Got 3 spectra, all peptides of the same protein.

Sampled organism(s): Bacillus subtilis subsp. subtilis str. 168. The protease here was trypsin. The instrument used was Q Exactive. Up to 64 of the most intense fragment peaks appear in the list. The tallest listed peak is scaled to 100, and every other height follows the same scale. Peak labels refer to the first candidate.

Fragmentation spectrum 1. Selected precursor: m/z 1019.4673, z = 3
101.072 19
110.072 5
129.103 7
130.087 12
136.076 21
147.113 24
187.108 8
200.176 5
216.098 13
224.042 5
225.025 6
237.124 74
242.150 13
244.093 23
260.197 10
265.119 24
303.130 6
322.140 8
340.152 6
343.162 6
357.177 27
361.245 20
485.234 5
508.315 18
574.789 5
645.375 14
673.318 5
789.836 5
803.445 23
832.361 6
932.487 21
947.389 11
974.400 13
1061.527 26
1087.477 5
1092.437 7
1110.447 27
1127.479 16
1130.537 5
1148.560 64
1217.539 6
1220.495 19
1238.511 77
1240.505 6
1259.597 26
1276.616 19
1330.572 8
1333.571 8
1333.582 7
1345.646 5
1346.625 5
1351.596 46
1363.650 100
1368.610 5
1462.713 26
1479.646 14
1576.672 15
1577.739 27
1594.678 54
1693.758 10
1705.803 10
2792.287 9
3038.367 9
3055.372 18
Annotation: 147.113 [y(1)], 260.197 [y(2)], 361.245 [y(3)], 508.315 [y(4)], 645.375 [y(5)], 803.445 [y(7)], 932.487 [y(8)], 1061.527 [y(9)], 1148.560 [y(10)], 574.789 [y(10)(2+)], 1276.616 [y(11)], 1363.650 [y(12)], 1462.713 [y(13)], 1577.739 [y(14)], 1705.803 [y(15)], 2792.287 [y(25)], 265.119 [b(2)], 322.140 [b(3)], 832.361 [b(8)], 947.389 [b(9)], 1110.447 [b(10)], 1238.511 [b(11)], 1351.596 [b(12)], 1479.646 [b(13)], 1594.678 [b(14)], 1693.758 [b(15)], 1127.479 [b(20)(2+)], 129.103 [y(1)-18], 130.087 [y(1)-17], 1130.537 [y(10)-18], 1259.597 [y(11)-17], 1345.646 [y(12)-18], 1346.625 [y(12)-17], 673.318 [y(12)-18(2+)], 1092.437 [b(10)-18], 1220.495 [b(11)-18], 1333.582 [b(12)-18], 1576.672 [b(14)-18], 237.124 [a(2)], 187.108 [internal VS], 216.098 [internal SQ], 242.150 [internal QL], 244.093 [internal QD], 303.130 [internal SQS], 343.162 [internal QDV], 357.177 [internal LQD], 485.234 [internal QLQD], 101.072 [immonium Q], 110.072 [immonium H], 136.076 [immonium Y]
Suggested sequence: TYGTGTHNDYQLQDVSQSEEGTHFTIK (confident, 99%)

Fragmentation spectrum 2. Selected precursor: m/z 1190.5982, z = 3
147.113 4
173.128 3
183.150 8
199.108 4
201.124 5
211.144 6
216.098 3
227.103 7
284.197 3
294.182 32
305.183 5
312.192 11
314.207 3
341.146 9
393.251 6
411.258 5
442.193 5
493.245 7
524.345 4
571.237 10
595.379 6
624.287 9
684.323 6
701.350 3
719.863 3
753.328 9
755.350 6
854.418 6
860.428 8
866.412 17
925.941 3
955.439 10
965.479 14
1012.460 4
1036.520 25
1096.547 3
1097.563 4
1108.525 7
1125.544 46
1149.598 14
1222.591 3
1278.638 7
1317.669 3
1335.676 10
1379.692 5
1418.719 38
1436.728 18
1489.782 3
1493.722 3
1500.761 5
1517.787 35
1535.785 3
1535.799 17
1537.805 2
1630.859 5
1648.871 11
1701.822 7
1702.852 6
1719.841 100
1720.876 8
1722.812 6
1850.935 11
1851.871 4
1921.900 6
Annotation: 147.113 [y(1)], 305.183 [y(3)], 493.245 [y(5)], 624.287 [y(6)], 753.328 [y(7)], 866.412 [y(8)], 965.479 [y(9)], 1036.520 [y(10)], 1149.598 [y(11)], 1278.638 [y(12)], 1379.692 [y(13)], 1493.722 [y(14)], 1719.841 [y(16)], 860.428 [y(16)(2+)], 925.941 [y(17)(2+)], 1921.900 [y(18)], 216.098 [b(3)], 955.439 [b(9)], 1012.460 [b(10)], 1125.544 [b(11)], 1222.591 [b(12)], 1335.676 [b(13)], 1436.728 [b(14)], 1535.799 [b(15)], 1648.871 [b(16)], 201.124 [y(2)-17], 1701.822 [y(16)-18], 1108.525 [b(11)-17], 1317.669 [b(13)-18], 1418.719 [b(14)-18], 1517.787 [b(15)-18], 1630.859 [b(16)-18], 183.150 [internal LP-28], 199.108 [internal PE-28], 211.144 [internal LP], 227.103 [internal PE], 284.197 [internal IGL], 294.182 [internal PLT-18], 312.192 [internal PLT], 314.207 [internal LTV], 341.146 [internal PEN], 411.258 [internal PLTV], 442.193 [internal PENT], 524.345 [internal PLTVL], 571.237 [internal PENTE], 595.379 [internal PLTVLA], 684.323 [internal PENTEI]
Suggested sequence: TGGNFNNHIGLPLTVLAMPENTEIAVLEMGMSAK (confident, 99%)

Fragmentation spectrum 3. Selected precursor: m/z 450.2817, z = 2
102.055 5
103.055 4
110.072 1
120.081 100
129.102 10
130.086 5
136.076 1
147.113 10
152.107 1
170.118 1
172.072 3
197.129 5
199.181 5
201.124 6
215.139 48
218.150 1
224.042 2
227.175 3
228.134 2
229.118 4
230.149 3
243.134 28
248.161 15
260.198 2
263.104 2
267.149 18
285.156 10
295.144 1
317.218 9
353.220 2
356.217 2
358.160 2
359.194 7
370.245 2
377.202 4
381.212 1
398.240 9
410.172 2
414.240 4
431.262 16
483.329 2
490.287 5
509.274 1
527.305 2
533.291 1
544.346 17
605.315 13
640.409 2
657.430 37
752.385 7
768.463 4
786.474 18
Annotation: 147.113 [y(1)], 260.198 [y(2)], 317.218 [y(3)], 431.262 [y(4)], 544.346 [y(5)], 657.430 [y(6)], 786.474 [y(7)], 243.134 [b(2)], 356.217 [b(3)], 129.102 [y(1)-18], 130.086 [y(1)-17], 414.240 [y(4)-17], 640.409 [y(6)-17], 768.463 [y(7)-18], 215.139 [a(2)], 172.072 [internal NG], 199.181 [internal II-28], 227.175 [internal II], 228.134 [internal IN], 285.156 [internal ING], 398.240 [internal IING], 102.055 [immonium E]
Suggested sequence: LEIINGLK (confident, 99%)

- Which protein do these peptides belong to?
  UDP-N-acetylmuramoyl-tripeptide--D-alanyl-D-alanine ligase (murF, P96613).

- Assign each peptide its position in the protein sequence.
  TGGNFNNHIGLPLTVLAMPENTEIAVLEMGMSAK (137-170), LEIINGLK (209-216), TYGTGTHNDYQLQDVSQSEEGTHFTIK (240-266).

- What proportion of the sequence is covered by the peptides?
  15% of the sequence (69 out of 457 residues).